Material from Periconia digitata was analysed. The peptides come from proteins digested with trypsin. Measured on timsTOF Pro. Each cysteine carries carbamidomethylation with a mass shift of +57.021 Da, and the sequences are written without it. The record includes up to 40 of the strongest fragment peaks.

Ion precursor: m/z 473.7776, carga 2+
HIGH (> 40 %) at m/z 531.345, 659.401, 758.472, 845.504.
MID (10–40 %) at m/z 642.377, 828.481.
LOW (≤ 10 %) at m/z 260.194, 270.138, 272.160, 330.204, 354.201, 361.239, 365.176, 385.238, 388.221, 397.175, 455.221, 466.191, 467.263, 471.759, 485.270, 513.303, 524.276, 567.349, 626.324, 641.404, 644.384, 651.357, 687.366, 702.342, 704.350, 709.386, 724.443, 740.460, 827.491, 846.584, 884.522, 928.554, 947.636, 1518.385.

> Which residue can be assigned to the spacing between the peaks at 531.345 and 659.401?
Gap 128.056: glutamine (Q), residue mass 128.059.

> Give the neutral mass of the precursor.
It is 945.541 Da, since (m/z − 1.00728) × 2 gives that value.

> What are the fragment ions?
{"y2 +IK": 260.194, "y3 +T": 361.239, "y5 +GL": 531.345, "y6 +Q": 659.401, "y6²⁺": 330.204, "y7 +V": 758.472, "y8 +S": 845.504, "b7": 687.366, "y6-NH3": 642.377, "y7-H2O": 740.460, "y8-H2O": 827.491, "y8-NH3": 828.481, "b3-H2O": 270.138, "b5-H2O": 455.221, "int GLT": 272.160, "int GLTI": 385.238}

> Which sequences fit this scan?
TSVQGLTIK [confident, 99%]

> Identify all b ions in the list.
b7.